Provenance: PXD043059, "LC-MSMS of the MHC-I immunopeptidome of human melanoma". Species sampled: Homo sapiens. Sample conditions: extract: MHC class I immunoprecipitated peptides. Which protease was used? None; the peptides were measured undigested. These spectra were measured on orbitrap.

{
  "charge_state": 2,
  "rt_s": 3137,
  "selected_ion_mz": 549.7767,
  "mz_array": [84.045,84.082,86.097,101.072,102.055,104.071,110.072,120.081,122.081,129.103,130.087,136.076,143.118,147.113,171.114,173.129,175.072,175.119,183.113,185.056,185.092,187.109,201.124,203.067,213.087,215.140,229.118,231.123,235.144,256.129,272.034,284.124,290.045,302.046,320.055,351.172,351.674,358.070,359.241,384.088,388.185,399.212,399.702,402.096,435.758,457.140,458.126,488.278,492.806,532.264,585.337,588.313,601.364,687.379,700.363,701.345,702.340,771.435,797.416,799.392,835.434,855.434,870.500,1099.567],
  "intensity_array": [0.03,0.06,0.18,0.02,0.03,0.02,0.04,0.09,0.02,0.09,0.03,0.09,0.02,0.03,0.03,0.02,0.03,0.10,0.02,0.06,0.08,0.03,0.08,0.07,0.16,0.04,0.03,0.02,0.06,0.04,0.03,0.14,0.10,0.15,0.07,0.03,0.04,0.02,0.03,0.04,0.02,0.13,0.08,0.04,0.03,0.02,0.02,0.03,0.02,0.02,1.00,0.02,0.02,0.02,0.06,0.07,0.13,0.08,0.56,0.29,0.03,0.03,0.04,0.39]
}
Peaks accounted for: imm. E-H2O 84.045, imm. L/I 86.097, imm. E 102.055, a2 175.072, y1 175.119, b2-H2O 185.056, int(PD-CO) 185.092, int(SV) 187.109, b2 203.067, int(PD) 213.087, b3-H2O 284.124, y3 359.241, y7^2 399.212, y5 585.337, y6 700.363, y7 797.416
Top hit: DSVPDPEALR
Estimated probability: 0.99
Modifications: none | Monoisotopic mass: 1097.5353 Da | Error: +3.2 ppm | Share of listed intensity explained: 50% | Bond coverage: 6 of 9 | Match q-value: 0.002 | Source protein: Ribosomal RNA-processing protein 7 homolog A (RRP7A, Q9Y3A4) | Position in protein: 161-170 | Residues whose order the peaks leave open: D1-S2, P6-E7, A8-L9